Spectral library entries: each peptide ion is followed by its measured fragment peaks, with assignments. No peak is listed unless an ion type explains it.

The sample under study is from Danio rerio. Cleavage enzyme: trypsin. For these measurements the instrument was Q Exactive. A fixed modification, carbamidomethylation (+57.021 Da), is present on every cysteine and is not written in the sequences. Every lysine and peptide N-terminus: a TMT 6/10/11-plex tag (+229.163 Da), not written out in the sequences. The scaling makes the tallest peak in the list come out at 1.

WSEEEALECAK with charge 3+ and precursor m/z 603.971
102.06  0.179 [immonium E]
230.17  1.000 [whole tag]
376.27  0.706 [y1]
416.25  0.116 [b1]
447.31  0.176 [y2]
607.35  0.396 [y3]
632.32  0.197 [b3]
761.36  0.329 [b4]
890.41  0.462 [b5]
961.45  0.167 [b6]
Estimated probability: 0.99